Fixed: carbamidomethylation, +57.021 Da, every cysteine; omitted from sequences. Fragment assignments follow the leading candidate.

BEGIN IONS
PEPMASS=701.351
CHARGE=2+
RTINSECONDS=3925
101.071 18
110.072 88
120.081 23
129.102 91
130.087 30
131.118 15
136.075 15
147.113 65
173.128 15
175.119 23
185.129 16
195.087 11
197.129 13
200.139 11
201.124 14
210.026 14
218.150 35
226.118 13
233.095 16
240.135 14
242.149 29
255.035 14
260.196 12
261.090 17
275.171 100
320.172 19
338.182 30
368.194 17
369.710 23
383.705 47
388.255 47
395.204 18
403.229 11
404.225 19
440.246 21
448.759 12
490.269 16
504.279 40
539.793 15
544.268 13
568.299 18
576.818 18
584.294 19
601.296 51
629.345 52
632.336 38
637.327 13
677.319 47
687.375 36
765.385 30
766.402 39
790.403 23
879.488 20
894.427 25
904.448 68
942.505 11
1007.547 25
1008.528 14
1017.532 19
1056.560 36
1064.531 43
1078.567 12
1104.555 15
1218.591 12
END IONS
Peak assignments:
mz,ion
147.113,y1+
218.150,y2+
275.171,y3+
403.229,y5+
490.269,y6+
894.427,y10+
1064.531,y12+
601.296,y13++
201.124,b2+
338.182,b3+
395.204,b4+
637.327,b6+
765.385,b8+
129.102,y1-H2O+
130.087,y1-NH3+
200.139,y2-H2O+
320.172,b3-H2O+
173.128,a2+
110.072,imm(H)
120.081,imm(F)
Ranked matches: {"SLHGIEGAFSGAGAK": "90%"}
PTMs: none
Calculated monoisotopic mass: 1400.7048 Da
Share of listed intensity explained: 42%
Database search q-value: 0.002
Observed mass: 1400.687 Da
Cleavage: one end was not made by the enzyme
Order not shown by the fragments: S1-L2, G7-A8, G11-A12

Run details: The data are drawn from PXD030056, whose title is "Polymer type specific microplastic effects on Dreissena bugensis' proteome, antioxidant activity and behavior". This sample is of Dreissena rostriformis bugensis origin. The sample: material: digestive gland. The proteins had been digested by trypsin. Spectrometer: Q Exactive HF-X.